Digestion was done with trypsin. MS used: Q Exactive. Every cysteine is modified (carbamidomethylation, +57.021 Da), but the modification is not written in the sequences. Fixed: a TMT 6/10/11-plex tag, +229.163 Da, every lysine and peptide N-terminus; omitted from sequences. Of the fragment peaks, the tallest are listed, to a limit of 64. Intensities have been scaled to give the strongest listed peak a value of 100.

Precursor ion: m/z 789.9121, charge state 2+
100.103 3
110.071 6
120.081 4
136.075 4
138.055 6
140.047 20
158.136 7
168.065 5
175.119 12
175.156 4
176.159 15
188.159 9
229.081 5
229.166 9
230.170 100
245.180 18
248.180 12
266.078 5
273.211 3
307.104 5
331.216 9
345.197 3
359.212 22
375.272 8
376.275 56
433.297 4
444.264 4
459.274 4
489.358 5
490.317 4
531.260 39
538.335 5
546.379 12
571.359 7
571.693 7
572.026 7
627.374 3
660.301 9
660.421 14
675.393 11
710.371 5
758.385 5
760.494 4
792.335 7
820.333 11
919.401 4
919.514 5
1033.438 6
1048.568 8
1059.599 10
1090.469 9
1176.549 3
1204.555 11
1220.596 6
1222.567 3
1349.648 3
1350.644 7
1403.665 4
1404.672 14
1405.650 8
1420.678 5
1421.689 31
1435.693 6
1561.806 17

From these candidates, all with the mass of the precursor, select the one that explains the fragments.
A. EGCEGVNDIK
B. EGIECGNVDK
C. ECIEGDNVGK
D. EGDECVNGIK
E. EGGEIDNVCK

D (EGDECVNGIK).

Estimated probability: 0.99
Ion assignments:
230.170	tag ion
376.275	y1
531.260	b3
359.212	b1
660.421	y4
546.379	y3
820.333	b5
331.216	a1
660.301	b4
1090.469	b8
1048.568	y7
792.335	a5
1033.438	b7
489.358	y2
919.514	y6
919.401	b6